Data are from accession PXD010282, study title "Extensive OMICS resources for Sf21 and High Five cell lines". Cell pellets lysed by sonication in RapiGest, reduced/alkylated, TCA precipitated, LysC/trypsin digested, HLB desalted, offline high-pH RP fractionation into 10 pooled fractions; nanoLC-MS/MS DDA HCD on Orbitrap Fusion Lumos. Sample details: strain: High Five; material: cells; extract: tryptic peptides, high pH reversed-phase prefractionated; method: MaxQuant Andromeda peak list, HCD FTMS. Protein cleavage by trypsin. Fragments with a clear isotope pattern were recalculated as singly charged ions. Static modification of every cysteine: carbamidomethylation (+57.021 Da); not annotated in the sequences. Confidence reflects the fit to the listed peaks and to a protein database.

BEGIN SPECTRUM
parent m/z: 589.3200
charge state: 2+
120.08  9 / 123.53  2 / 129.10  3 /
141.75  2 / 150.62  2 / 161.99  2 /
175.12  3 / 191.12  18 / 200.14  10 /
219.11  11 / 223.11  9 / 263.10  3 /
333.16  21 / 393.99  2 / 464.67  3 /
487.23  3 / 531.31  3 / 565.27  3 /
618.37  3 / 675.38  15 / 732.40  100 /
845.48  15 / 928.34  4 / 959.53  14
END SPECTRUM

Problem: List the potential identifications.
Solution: {"AFNIGGSGSIVR": 0.99}

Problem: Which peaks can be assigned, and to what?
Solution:
y1	175.12
y6	618.37
y7	675.38
y8	732.40
y9	845.48
y10	959.53
b2	219.11
b3	333.16
a2	191.12
imm(F)	120.08

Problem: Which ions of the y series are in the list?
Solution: y1, y6, y7, y8, y9 and y10.

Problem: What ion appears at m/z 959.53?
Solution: The peak at m/z 959.53 is assigned to y10, which represents the last 10 residues (NIGGSGSIVR), charge 1+.